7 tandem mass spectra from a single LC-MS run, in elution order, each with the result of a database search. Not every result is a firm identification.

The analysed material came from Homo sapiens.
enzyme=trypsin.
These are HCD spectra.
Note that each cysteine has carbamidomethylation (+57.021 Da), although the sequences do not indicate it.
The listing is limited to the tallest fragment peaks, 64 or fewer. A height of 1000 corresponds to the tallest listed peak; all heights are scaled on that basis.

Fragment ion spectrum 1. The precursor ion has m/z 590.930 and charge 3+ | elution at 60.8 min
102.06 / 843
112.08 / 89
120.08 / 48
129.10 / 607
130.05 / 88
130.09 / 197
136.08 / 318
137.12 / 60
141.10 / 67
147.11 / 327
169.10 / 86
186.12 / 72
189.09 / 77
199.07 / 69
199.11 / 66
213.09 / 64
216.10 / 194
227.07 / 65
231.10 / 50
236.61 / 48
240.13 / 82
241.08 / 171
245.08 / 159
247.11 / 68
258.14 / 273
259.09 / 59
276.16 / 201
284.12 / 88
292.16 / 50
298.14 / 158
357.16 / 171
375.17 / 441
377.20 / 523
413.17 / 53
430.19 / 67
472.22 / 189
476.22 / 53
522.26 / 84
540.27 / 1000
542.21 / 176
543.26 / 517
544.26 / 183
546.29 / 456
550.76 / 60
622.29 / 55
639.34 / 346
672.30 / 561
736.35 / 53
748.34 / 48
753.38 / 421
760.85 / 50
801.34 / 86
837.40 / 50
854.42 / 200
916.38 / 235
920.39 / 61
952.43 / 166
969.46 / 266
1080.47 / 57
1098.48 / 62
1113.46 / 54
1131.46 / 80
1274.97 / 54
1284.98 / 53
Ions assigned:
y1 +K 147.11
y2 +E 276.16
y3 +T 377.20
y4 +Y 540.27
y5 +V 639.34
y6 +N 753.38
y7 +T 854.42
y8 +D 969.46
y9 +E 1098.48
b3 +KMD 375.17
b4 +P 472.22
b4²⁺ 236.61
b5 +A 543.26
b6 +E 672.30
b7 +E 801.34
b8 +D 916.38
b10 +TN 1131.46
y1-H2O 129.10
y1-NH3 130.09
y2-H2O 258.14
y4-H2O 522.26
y6-NH3 736.35
y7-NH3 837.40
y8-NH3 952.43
y8-H2O²⁺ 476.22
y9-H2O 1080.47
b3-H2O 357.16
b10-H2O 1113.46
internal PA-CO 141.10
internal PA 169.10
internal DP 213.09
internal TN 216.10
internal ED-H2O 227.07
internal TE 231.10
internal EE-H2O 241.08
internal ED 245.08
internal EE 259.09
internal DPA 284.12
internal PAE 298.14
internal DPAE 413.17
internal DTNV 430.19
internal PAEED 542.21
immonium E 102.06
immonium Y 136.08
Interpretation: KMDPAEEDTNVYTEK selected as M+1
Chance of being right: 90%

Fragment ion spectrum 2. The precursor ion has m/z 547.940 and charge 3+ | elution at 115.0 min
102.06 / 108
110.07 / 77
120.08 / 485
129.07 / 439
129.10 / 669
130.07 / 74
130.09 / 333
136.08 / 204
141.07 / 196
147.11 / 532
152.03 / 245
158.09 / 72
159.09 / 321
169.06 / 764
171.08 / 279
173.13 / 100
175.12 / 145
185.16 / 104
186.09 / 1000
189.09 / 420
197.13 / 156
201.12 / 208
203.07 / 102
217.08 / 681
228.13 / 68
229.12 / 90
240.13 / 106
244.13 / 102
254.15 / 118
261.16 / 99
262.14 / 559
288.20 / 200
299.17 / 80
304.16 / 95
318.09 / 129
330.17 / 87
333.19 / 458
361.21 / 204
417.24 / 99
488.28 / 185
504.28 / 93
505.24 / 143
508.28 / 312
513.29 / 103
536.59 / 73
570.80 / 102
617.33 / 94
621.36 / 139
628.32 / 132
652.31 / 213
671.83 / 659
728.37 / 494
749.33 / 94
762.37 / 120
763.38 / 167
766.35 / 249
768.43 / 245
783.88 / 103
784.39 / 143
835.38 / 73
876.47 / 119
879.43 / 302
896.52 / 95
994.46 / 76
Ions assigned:
y1 +K 147.11
y2 +D 262.14
y3 +V 361.21
y4 +F 508.28
y5 +L 621.36
y6 +F 768.43
y7 +K 896.52
y8²⁺ +E 513.29
y9²⁺ +D 570.80
y10²⁺ +D 628.32
y11²⁺ +S 671.83
y12²⁺ +L 728.37
b2 +GQ 186.09
b3 +L 299.17
y1-H2O 129.10
y1-NH3 130.09
y2-H2O 244.13
y8-H2O²⁺ 504.28
y13-NH3²⁺ 783.88
b2-NH3 169.06
a2 158.09
internal LS-CO 173.13
internal LS 201.12
internal SD 203.07
internal FL 261.16
internal SDD 318.09
immonium E 102.06
immonium F 120.08
y13-NH3²⁺+i 784.39
Interpretation: GQLSDDEKFLFVDK selected as M+1
Chance of being right: 90%

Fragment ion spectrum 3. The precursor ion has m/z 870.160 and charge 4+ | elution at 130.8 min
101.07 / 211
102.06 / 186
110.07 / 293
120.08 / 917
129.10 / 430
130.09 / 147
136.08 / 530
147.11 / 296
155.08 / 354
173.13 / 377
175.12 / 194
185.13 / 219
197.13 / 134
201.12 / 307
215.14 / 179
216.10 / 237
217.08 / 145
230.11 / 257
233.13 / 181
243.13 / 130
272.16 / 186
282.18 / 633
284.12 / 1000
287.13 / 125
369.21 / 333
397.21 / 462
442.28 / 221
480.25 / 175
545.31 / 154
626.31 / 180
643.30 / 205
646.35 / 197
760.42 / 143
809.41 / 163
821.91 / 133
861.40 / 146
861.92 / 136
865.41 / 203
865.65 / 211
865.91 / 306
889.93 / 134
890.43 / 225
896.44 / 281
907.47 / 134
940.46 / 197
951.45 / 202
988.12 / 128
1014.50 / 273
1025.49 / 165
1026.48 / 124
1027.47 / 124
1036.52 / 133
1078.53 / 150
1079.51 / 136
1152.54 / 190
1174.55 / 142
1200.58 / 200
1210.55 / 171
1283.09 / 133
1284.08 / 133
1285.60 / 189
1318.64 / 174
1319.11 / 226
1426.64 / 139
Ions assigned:
y1 +K 147.11
y5 545.31
y6 +T 646.35
y7 +Y 809.41
y8 +S 896.44
y9 +E 1025.49
y11 +PY 1285.60
y11²⁺ 643.30
y15²⁺ 889.93
y16²⁺ +T 940.46
y18²⁺ +EF 1078.53
y21²⁺ +FDF 1283.09
y22²⁺ +A 1318.64
y26³⁺ 1027.47
b2 +PG 155.08
b3 +E 284.12
b4 +I 397.21
b6 +TQ 626.31
b11 1174.55
y1-H2O 129.10
y1-NH3 130.09
b5-H2O 480.25
a4 369.21
precursor-H2O⁴⁺ 865.41
precursor-NH3⁴⁺ 865.65
internal IT-H2O 197.13
internal IT 215.14
internal QS 216.10
internal ES 217.08
internal TQ 230.11
internal EI 243.13
internal SQA 287.13
immonium Q 101.07
immonium E 102.06
immonium H 110.07
immonium F 120.08
immonium Y 136.08
precursor-NH3⁴⁺+i 865.91
y15²⁺+i 890.43
Interpretation: PGEITQSQAFDFEFTHVEKPYESYTGQNVK selected as M+1
Chance of being right: 85%

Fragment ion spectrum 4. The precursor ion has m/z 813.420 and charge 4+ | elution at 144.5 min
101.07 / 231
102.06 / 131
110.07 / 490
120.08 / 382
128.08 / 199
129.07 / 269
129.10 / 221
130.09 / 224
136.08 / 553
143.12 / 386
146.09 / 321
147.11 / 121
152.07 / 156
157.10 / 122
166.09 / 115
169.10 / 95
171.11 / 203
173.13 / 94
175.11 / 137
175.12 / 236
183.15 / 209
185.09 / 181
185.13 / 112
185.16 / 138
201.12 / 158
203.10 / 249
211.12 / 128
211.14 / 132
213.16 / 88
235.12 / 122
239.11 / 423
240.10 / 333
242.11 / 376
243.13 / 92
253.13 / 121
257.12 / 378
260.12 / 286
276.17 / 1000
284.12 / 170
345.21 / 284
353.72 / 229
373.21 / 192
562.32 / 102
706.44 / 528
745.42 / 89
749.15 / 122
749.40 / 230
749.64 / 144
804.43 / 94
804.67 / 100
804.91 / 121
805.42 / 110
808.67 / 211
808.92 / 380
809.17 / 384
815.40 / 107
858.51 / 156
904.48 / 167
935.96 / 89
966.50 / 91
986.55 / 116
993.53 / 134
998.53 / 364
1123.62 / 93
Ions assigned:
y1 +R 175.12
y2 +T 276.17
y6 745.42
y6²⁺ 373.21
y7 +L 858.51
y8 +Q 986.55
y9 +H 1123.62
y9²⁺ 562.32
y13²⁺ 804.43
y27³⁺ 998.53
y27⁴⁺ 749.15
b2 +QQ 257.12
b2-H2O 239.11
b2-NH3 240.10
a1 101.07
precursor-H2O⁴⁺ 808.67
precursor-NH3⁴⁺ 808.92
internal PAD 284.12
immonium E 102.06
immonium H 110.07
y27⁴⁺+i 749.40
precursor-NH3⁴⁺+i 809.17
Interpretation: QQPADAAARPGVHETLNEIQHQLQLLDTR selected as M+1
Chance of being right: 40%
Other contenders: QQPADAAARPGVHETLN(deam)EIQHQLQLLDTR (25%); QQPADAAARPGVHETLNEIQ(deam)HQLQLLDTR (20%)

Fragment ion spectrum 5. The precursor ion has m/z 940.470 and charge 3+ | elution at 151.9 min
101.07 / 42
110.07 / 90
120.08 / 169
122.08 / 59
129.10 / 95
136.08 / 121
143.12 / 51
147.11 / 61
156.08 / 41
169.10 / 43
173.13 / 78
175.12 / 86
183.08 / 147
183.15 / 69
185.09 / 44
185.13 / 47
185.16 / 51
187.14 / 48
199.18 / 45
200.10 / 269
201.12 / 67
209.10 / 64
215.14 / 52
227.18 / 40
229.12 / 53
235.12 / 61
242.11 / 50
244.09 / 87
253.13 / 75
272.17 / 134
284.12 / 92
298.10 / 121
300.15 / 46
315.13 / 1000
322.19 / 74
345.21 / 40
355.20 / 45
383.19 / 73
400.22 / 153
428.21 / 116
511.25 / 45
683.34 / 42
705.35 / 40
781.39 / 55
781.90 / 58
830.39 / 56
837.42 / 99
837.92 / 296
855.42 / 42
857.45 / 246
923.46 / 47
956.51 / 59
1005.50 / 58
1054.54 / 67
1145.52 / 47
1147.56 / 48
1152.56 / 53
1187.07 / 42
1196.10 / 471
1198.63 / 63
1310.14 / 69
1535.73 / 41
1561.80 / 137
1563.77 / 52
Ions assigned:
y1 +R 175.12
y8 857.45
y9 +V 956.51
y11 +LE 1198.63
y14 +PHE 1561.80
y14²⁺ 781.39
y19²⁺ 1054.54
y21²⁺ +AD 1147.56
y22²⁺ +P 1196.10
y24²⁺ +DL 1310.14
b2 +AQ 200.10
b3 +D 315.13
b4 +L 428.21
y22-H2O²⁺ 1187.07
b2-NH3 183.08
b3-NH3 298.10
a4 400.22
internal PA 169.10
internal LS-CO 173.13
internal AL 185.13
internal LS 201.12
internal DL 229.12
internal PH 235.12
internal QD 244.09
internal PAD 284.12
internal PADV 383.19
internal PADVQ 511.25
internal PHELEV 705.35
immonium Q 101.07
immonium H 110.07
immonium F 120.08
y14²⁺+i 781.90
Interpretation: AQDLPADVQTAFPHELEVPALSEGQR selected as M+1
Chance of being right: 90%

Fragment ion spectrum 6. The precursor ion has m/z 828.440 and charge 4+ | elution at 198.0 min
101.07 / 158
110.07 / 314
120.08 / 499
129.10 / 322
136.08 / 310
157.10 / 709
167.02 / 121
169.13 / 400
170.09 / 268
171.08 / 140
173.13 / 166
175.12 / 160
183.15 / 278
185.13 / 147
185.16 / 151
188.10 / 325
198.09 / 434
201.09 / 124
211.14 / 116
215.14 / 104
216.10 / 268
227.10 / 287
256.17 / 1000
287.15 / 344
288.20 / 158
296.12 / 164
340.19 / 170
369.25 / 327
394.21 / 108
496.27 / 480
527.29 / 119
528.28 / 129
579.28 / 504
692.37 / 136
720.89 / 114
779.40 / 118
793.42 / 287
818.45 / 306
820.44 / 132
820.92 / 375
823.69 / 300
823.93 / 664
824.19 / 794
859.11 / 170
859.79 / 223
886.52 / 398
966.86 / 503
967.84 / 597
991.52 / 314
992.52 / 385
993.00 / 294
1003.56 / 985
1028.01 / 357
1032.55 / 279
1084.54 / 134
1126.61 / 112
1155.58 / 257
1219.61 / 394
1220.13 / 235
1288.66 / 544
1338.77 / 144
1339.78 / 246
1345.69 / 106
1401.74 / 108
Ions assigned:
y1 +R 175.12
y2 +I 288.20
y12²⁺ 720.89
y14²⁺ +AE 820.92
y17²⁺ +DDL 992.52
y18²⁺ +A 1028.01
y21²⁺ +AAL 1155.58
y23²⁺ +GA 1219.61
y24³⁺ +H 859.11
y27³⁺ +PIL 966.86
b2 +QS 216.10
b2-H2O 198.09
b3-NH3 296.12
b4-H2O 394.21
b11-H2O²⁺ 527.29
a1 101.07
a2 188.10
precursor-H2O⁴⁺ 823.69
precursor-NH3⁴⁺ 823.93
internal AAL 256.17
immonium H 110.07
precursor-NH3⁴⁺+i 824.19
Interpretation: QSPVPILHGAAALADDLAEELQNKPLNSEIR selected as M+1
Chance of being right: 80%

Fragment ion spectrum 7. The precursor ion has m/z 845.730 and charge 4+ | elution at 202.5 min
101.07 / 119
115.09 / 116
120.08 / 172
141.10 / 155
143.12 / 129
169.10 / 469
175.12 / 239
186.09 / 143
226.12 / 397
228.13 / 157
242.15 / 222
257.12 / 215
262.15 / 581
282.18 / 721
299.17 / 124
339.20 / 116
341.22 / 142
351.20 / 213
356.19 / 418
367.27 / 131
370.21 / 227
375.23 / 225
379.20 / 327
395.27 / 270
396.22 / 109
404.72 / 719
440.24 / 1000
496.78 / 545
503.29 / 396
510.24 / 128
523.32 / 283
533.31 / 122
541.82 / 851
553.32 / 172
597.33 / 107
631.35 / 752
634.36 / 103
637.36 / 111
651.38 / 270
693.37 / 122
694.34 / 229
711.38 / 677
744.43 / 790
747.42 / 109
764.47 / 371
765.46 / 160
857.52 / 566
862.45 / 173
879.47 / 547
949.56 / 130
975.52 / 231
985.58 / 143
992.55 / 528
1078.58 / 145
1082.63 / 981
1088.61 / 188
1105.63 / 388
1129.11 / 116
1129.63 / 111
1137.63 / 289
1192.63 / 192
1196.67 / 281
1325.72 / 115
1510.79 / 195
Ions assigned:
y1 +R 175.12
y2 +S 262.15
y3 +I 375.23
y4 +Q 503.29
y5 +Q 631.35
y6 +L 744.43
y7 +L 857.52
y8 +Q 985.58
y9 +P 1082.63
y9²⁺ 541.82
y10 +N 1196.67
y11 +E 1325.72
y13 +GQ 1510.79
y20²⁺ 1137.63
b2 +QV 228.13
b3 +I 341.22
b5 +QQ 597.33
b6 +N 711.38
b8 +PA 879.47
b9 +L 992.55
b10 +L 1105.63
y9-NH3²⁺ 533.31
y20-NH3²⁺ 1129.11
b6-H2O 693.37
b8-NH3 862.45
b9-NH3 975.52
b10-NH3 1088.61
a1 101.07
internal PA-CO 141.10
internal PA 169.10
internal GQ 186.09
internal PQ 226.12
internal IQ 242.15
internal QQ 257.12
internal PAL 282.18
internal QLG 299.17
internal PQL 339.20
internal IQQ 370.21
internal PALL 395.27
internal PALLQ 523.32
internal PALLQQ 651.38
Interpretation: QVIQQNPALLPALLQQLGQENPQLLQQISR selected as M+1
Chance of being right: 90%